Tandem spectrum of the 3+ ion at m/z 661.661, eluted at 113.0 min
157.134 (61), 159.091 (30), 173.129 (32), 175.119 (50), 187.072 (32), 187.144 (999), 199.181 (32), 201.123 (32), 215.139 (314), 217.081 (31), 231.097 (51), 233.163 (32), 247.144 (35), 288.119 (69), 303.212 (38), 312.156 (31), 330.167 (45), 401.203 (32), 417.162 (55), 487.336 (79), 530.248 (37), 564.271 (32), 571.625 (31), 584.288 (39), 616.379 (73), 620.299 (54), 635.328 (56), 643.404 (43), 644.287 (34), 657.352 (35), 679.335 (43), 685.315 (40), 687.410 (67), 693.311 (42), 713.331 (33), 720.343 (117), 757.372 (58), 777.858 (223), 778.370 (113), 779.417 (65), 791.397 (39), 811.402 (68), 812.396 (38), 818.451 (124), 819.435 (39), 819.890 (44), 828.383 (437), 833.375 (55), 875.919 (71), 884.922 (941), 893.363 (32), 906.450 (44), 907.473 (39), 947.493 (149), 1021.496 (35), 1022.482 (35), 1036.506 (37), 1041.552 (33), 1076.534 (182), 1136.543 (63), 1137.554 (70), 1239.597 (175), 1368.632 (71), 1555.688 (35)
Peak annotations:
- internal DA, 187.072
- a2+, 187.144
- b2+, 215.139
- internal TD, 217.081
- internal TDA, 288.119
- y2+, 303.212
- internal LTDA, 401.203
- internal TDAE, 417.162
- y4+, 487.336
- y5+, 616.379
- y10++, 620.299
- y6+, 687.410
- y12++, 720.343
- y13++, 777.858
- y7+, 818.451
- y14++, 828.383
- y15-H2O++, 875.919
- y15++, 884.922
- y8+, 947.493
- y9+, 1076.534
- y10+, 1239.597
- y11+, 1368.632
Likeliest peptide: TILTDAEYEEMAEALRK
Est. probability: 99%
Formula: C85H139N21O31S | Bond coverage: 13 of 16 | Source protein: Histidine triad domain protein (CLOSTASPAR_06811, C0DC04) | Protein positions: 125-141 | Species: [Clostridium] asparagiforme | Residues the ladder does not order: T1-I2, A14-L15, R16-K17

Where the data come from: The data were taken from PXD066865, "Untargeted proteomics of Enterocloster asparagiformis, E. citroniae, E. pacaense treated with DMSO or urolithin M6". Experimental condition: material: cell lysate; treatment: vehicle (DMSO); time: 4 h. enzyme=trypsin. MS instrument: Orbitrap Fusion.